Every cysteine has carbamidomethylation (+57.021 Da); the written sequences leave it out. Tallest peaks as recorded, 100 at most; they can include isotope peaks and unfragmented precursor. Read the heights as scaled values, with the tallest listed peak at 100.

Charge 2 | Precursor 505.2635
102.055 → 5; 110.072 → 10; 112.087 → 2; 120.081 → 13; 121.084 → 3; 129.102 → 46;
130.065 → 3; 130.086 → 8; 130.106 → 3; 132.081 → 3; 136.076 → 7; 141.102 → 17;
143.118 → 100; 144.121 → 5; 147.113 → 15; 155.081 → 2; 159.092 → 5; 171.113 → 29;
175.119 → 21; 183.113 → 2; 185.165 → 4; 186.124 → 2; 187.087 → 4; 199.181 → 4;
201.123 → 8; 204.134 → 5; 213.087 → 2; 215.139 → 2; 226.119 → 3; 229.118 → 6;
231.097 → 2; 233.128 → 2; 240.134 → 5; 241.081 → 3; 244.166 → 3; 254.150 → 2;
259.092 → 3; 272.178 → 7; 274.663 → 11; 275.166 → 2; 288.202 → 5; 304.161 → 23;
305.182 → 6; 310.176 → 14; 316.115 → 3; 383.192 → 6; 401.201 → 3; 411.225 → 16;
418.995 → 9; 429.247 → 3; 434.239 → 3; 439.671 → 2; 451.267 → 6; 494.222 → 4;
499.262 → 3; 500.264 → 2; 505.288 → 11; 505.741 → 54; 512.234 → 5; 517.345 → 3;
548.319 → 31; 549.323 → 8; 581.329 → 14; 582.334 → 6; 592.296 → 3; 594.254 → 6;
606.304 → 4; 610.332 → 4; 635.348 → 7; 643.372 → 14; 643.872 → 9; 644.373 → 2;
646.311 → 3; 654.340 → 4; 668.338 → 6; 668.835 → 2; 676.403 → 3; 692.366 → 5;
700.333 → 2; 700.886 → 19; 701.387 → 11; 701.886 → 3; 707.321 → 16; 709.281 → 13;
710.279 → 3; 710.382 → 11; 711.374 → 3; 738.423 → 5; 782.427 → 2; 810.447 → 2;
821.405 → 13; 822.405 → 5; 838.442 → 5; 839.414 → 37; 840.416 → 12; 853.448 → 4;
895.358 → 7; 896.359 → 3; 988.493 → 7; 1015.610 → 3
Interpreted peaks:
- 147.113: y1 +K
- 310.176: y2 +Y
- 411.225: y3 +T
- 581.329: y5 +GL
- 839.414: y7 +EE
- 171.113: b2 +AV
- 129.102: y1-H2O
- 130.086: y1-NH3
- 692.366: y6-H2O
- 821.405: y7-H2O
- 143.118: a2
- 316.115: int. EEG
- 401.201: int. EGLT
- 102.055: immonium E
- 136.076: immonium Y
- 130.106: y1-H2O 13C
- 144.121: a2 13C
- 582.334: y5 13C
- 822.405: y7-H2O 13C
- 840.416: y7 13C
Putative peptide: AVEEGLTYK
Confidence: 99%
PTMs: none
Elemental formula: C45H72N10O16
Calculated mass: 1008.5128 Da
Mass error: -0.3 ppm
Matched intensity: 39%
Source protein: RRP12-like protein (Rrp12, Q6P5B0)
Position in protein: 475-483
Precursor neutral mass: 1008.512 Da
Looks chimeric with: IDNRPLEKPYIR/3 at m/z 505.29, with y1 175.119, b2 229.118, y2 288.202, y3 451.267, b4 499.262, y4 548.319, b7 838.442

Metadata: Source organism: Mus musculus. The sample: strain: E14 mouse embryonic stem cells; material: cell lysate; genotype: stable expression of human PADI4; extract: cyclic peptide pull-down. The digesting enzyme was trypsin. The peptide ions were fragmented by HCD; the mass spectrometer was Q Exactive.